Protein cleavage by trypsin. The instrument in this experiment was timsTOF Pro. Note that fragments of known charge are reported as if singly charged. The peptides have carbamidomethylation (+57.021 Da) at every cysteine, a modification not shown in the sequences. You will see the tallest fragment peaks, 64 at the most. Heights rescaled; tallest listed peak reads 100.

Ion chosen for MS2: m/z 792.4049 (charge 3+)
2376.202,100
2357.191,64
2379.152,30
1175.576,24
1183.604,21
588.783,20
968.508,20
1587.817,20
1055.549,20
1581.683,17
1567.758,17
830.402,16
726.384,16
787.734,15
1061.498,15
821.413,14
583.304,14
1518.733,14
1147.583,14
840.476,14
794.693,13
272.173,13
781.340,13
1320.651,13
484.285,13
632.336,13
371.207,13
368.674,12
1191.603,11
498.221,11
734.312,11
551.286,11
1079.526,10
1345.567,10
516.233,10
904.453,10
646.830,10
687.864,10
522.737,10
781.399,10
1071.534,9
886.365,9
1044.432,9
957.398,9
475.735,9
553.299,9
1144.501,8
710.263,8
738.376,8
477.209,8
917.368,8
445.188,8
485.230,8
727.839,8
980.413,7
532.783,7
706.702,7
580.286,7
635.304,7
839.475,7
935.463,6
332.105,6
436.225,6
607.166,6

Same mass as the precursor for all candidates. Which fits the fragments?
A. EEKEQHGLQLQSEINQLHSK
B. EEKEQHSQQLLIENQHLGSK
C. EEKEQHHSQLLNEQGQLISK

Selected: A, EEKEQHGLQLQSEINQLHSK. Per candidate, the matched b and y ions number 12 for A, 3 for B and 3 for C.

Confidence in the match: 99%
Peaks accounted for:
ion	m/z
b10-NH3	1175.576
y10	1183.604
y8	968.508
y9	1055.549
y6	726.384
b9-H2O	1061.498
y10-H2O++	583.304
b13-H2O	1518.733
b6	781.340
b11	1320.651
y4	484.285
y3	371.207
b4-H2O	498.221
b9	1079.526
b4	516.233
b18++	1071.534
y7	839.475